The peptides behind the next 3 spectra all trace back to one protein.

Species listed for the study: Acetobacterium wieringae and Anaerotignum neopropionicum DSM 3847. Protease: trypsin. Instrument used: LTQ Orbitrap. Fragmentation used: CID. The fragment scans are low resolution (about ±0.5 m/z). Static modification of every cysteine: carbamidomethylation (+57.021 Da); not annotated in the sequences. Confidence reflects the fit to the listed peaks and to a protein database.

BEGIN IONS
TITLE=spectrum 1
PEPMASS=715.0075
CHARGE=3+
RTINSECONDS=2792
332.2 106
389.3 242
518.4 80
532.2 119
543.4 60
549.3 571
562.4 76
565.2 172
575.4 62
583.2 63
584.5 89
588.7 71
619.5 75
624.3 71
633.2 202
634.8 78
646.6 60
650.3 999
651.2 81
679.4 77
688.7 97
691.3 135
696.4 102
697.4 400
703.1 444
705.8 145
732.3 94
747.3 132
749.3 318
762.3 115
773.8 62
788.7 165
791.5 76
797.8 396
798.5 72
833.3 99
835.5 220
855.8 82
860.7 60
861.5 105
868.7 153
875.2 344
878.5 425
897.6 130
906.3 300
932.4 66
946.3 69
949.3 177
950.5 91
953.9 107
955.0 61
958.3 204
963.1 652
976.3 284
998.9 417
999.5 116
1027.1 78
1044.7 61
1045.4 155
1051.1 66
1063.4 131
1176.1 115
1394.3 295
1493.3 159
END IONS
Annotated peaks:
332.2	y3 or b3
389.3	y4
549.3	y5
562.4	b5
575.4	y11-18^2
584.5	y11^2
588.7	b11-18^2
624.3	b12-18^2
633.2	b12^2 or y6-17
634.8	y12^2
650.3	y6
651.2	y6 13C
688.7	b13-18^2
691.3	b6 or y13^2
732.3	y7-17
747.3	b14^2
749.3	y7
762.3	b7
788.7	b15-18^2
791.5	y15^2
797.8	b15^2
855.8	y16^2
868.7	b16-18^2
875.2	b8
878.5	y8
906.3	y17^2 or b17^2
932.4	y9-17
949.3	y9
953.9	y18-18^2
958.3	b9-18
963.1	y18^2
976.3	b9
998.9	b19^2
1045.4	b10-18
1063.4	b10
Proposed sequence: AFLTEEALTSMAEVTCGNAK (firm)

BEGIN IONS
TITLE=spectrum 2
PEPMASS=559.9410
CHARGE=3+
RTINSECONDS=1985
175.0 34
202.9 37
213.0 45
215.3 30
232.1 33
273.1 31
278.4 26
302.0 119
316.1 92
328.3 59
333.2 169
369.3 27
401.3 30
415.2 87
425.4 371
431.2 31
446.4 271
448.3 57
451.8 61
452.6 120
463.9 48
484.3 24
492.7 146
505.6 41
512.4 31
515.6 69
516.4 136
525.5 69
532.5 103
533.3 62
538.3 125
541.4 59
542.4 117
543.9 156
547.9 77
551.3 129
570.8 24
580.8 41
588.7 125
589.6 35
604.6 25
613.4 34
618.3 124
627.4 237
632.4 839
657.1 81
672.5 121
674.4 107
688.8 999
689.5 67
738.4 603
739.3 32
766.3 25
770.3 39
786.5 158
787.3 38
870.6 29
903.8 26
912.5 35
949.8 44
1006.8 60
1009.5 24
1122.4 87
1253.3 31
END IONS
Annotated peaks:
175.0	a2
202.9	b2
302.0	b3
328.3	y3
415.2	b4
425.4	y4
463.9	y8^2
492.7	y13^3
532.5	y9^2
538.3	y5-18
588.7	y10^2
618.3	b11-18^2
627.4	b11^2
632.4	y11^2
688.8	y12^2
738.4	y13^2
766.3	y7
912.5	b8
1009.5	b9
1122.4	b10
Proposed sequence: SDVISLHCPLMPATH (firm)

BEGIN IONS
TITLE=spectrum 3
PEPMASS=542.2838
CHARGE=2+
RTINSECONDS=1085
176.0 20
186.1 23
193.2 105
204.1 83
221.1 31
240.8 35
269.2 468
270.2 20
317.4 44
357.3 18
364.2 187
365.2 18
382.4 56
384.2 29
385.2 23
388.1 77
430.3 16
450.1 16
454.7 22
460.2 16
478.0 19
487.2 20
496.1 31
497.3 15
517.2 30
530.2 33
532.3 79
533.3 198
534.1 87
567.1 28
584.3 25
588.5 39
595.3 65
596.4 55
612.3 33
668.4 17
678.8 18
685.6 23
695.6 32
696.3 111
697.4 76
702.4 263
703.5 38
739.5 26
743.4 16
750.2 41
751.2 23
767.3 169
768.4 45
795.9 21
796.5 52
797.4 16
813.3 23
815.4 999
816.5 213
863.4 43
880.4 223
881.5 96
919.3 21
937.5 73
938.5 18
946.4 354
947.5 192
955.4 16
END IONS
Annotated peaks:
186.1	y2-18
204.1	y2
269.2	b2
317.4	y3
364.2	b3-18
365.2	b3-18 13C
382.4	b3
388.1	y4
496.1	b4
533.3	precursor-18^2
696.3	b6
702.4	y7
703.5	y7 13C
767.3	b7
768.4	b7 13C
815.4	y8
816.5	y8 13C
863.4	b8-17
880.4	b8
881.5	b8 13C
919.3	b9-18
937.5	b9
938.5	b9 13C
946.4	y9
947.5	y9 13C
Proposed sequence: HMINAEAIGK (firm)

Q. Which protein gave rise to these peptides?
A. D-lactate dehydrogenase (ldhA, A0A136WBX3, Anaerotignum neopropionicum).

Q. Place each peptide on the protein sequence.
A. SDVISLHCPLMPATH (195-209), HMINAEAIGK (210-219), AFLTEEALTSMAEVTCGNAK (294-313).

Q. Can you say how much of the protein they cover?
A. 14% coverage, from 45 of 326 residues.